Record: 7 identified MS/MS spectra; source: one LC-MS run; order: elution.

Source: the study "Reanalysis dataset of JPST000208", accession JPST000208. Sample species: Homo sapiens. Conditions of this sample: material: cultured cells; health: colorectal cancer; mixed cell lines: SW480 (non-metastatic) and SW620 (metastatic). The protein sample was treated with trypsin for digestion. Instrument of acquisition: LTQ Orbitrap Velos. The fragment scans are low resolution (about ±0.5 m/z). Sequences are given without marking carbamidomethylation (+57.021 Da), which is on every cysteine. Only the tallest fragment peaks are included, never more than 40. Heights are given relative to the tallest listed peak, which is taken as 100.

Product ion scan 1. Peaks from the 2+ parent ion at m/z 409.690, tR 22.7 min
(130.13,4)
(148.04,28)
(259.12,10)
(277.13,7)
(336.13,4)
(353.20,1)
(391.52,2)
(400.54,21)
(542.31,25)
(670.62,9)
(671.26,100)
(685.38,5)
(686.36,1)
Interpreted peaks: 542.31 = y5 | 671.26 = y6 +E | 336.13 = y6++ | 277.13 = b2 +M[Oxidation]E | 130.13 = y1-NH3 | 259.12 = b2-H2O | 400.54 = parent-H2O++
Sequence: M[Oxidation]EPNSPK
Chance of being right: 0.90
Molecular formula: C33H55N9O13S
Taxon: Homo sapiens
Measured neutral mass: 817.365 Da

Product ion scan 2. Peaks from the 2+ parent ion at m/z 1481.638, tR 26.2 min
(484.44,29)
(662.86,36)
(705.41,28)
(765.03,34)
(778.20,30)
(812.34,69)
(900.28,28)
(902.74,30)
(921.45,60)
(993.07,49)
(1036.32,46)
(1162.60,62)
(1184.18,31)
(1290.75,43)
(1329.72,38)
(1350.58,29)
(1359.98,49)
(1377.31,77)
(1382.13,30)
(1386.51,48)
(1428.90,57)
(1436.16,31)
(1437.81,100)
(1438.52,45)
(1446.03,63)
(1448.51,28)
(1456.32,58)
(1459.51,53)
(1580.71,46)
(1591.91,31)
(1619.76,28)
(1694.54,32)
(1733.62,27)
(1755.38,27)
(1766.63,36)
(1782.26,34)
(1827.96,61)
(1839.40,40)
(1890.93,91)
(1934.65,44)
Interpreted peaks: 705.41 = y6 | 921.45 = y8 +ES | 1036.32 = y9 +D | 1580.71 = y15 | 1437.81 = y29++ | 778.20 = b9 | 993.07 = b11 +SQ | 1839.40 = b20 | 1448.51 = y14-H2O
Sequence: SSGGKGGSCSQAACSNSAQGSDESLITCKA
Chance of being right: 0.90
Molecular formula: C112H188N38O50S3
Taxon: Homo sapiens
Measured neutral mass: 2961.261 Da

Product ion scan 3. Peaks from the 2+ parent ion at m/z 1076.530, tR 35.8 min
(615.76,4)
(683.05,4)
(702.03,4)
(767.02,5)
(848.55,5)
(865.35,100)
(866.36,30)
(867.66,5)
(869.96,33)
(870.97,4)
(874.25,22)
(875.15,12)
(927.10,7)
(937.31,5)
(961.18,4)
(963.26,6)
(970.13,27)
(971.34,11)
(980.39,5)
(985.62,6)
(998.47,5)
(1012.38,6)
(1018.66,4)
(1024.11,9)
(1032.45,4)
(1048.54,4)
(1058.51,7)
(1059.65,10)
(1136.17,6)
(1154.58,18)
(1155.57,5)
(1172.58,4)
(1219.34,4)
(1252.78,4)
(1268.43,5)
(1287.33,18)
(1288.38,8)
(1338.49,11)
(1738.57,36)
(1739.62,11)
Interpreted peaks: 865.35 = y7 | 1338.49 = y12 | 1738.57 = y16 | 869.96 = y16++ | 970.13 = y18++ +SI | 998.47 = b10 | 1172.58 = b12 +SS | 1287.33 = b13 +D | 963.26 = y8-NH3 | 1154.58 = y10 or b12-H2O | 866.36 = y7 isotope | 1288.38 = b13 isotope | 1739.62 = y16 isotope
Sequence: NVSIPSSEALSSDPSYNKEK
Chance of being right: 0.90
Molecular formula: C91H146N24O36
Taxon: Homo sapiens
Measured neutral mass: 2151.045 Da

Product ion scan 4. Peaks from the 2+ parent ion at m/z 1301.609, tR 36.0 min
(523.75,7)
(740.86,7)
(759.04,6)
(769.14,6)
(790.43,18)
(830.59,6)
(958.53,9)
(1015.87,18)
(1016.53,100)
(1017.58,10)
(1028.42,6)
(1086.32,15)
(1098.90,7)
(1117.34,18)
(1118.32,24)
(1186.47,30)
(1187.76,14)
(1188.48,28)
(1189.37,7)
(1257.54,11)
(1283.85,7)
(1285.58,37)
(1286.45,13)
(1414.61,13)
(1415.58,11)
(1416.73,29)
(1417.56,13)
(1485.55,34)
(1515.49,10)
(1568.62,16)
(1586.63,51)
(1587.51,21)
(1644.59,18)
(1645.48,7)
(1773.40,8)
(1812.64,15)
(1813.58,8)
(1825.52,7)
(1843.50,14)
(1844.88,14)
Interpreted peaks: 790.43 = y7 | 1016.53 = y9 +PE | 1117.34 = y10 +T | 1188.48 = y11 +A | 1416.73 = y13 +VE | 1515.49 = y14 +V | 1644.59 = y15 +E | 1843.50 = y17 +AQ | 830.59 = b8 | 958.53 = b9 +Q | 1186.47 = b11 +EV | 1285.58 = b12 +V | 1414.61 = b13 +E | 1485.55 = b14 +A | 1586.63 = b15 +T | 1812.64 = b17 +PE | 1825.52 = y17-H2O | 1028.42 = y19-H2O++ | 1568.62 = b15-H2O | 1257.54 = a12 | 1017.58 = y9 isotope | 1189.37 = y11 isotope | 1286.45 = b12 isotope | 1415.58 = b13 isotope | 1417.56 = y13 isotope | 1587.51 = b15 isotope | 1645.48 = y15 isotope | 1813.58 = b17 isotope
Sequence: KAEEATEAQEVVEATPEGACTEPR
Chance of being right: 0.90
Molecular formula: C106H172N30O44S
Taxon: Homo sapiens
Measured neutral mass: 2601.203 Da

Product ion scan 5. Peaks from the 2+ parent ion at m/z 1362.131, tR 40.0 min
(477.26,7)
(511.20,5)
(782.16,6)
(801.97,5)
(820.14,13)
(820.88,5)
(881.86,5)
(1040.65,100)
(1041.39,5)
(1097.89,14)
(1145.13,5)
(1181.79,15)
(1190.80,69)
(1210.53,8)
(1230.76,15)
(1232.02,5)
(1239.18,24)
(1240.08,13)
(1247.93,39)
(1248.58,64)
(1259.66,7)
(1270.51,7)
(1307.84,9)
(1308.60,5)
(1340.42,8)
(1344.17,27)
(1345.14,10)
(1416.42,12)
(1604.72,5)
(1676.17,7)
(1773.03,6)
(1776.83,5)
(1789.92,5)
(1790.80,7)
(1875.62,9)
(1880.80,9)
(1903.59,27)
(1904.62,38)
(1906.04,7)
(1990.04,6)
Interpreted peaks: 477.26 = y5 | 820.14 = y8 +LTE | 1307.84 = y12 | 1040.65 = y20++ | 1097.89 = y21++ +D | 1190.80 = y23++ +AN | 1247.93 = y24++ +D | 1416.42 = b14 | 1790.80 = b17 +CTL | 1903.59 = b18 +I | 1210.53 = b23++ | 1239.18 = y24-H2O++ | 511.20 = b5-H2O | 1270.51 = b13-NH3 | 1875.62 = a18 | 1904.62 = b18 isotope
Sequence: LDDANDAGGRNSTECTLILTEGDSAK
Chance of being right: 0.90
Molecular formula: C108H179N33O47S
Taxon: Homo sapiens
Measured neutral mass: 2722.247 Da

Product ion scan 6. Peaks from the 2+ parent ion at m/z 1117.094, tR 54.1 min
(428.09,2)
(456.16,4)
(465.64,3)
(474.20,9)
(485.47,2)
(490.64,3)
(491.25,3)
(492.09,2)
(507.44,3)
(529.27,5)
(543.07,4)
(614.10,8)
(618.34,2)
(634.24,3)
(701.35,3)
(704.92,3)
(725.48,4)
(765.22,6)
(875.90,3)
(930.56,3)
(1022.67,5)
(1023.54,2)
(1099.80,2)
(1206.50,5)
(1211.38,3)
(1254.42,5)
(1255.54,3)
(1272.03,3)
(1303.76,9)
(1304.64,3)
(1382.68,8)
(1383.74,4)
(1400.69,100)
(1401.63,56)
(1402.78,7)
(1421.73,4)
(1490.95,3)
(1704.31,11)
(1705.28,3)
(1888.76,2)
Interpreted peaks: 529.27 = y5 | 725.48 = y7 +PV | 1022.67 = y10 +PLS | 1303.76 = y13 +PPS | 1400.69 = y14 +P | 474.20 = b4 | 634.24 = b5 +C | 930.56 = b8 +AKP | 1421.73 = b13 | 1382.68 = y14-H2O | 456.16 = b4-H2O | 1023.54 = y10 isotope | 1304.64 = y13 isotope | 1401.63 = y14 isotope
Sequence: [Gln->pyro-Glu]-QQSFCAKPPPSPLSPVPSVVK
Chance of being right: 0.99
Molecular formula: C102H161N25O29S
Taxon: Homo sapiens
Measured neutral mass: 2232.173 Da

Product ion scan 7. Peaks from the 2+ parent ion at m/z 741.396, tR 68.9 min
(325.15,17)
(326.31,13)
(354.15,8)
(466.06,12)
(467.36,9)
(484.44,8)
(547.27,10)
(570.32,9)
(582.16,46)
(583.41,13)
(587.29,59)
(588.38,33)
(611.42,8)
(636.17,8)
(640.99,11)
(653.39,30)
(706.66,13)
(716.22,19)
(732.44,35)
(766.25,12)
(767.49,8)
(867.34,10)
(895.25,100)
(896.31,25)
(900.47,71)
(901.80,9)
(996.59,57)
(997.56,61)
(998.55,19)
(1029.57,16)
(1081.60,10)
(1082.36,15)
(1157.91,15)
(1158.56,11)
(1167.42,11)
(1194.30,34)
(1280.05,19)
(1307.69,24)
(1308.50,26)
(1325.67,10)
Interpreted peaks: 587.29 = y4 | 716.22 = y5 +E | 900.47 = y7 +AL | 1029.57 = y8 +E | 325.15 = b3 +[Gln->pyro-Glu]-QGR | 582.16 = b5 +QE | 653.39 = b6 +A | 766.25 = b7 +L | 895.25 = b8 +E | 1081.60 = b9 +W | 1194.30 = b10 +L | 1307.69 = b11 +I | 636.17 = b6-NH3 | 867.34 = a8 | 570.32 = y4-NH3 or y9-H2O++ | 732.44 = parent-H2O++ | 896.31 = b8 isotope
Sequence: [Gln->pyro-Glu]-QGRQEALEWLIR
Chance of being right: 0.90
Molecular formula: C66H104N20O19
Taxon: Homo sapiens
Measured neutral mass: 1480.777 Da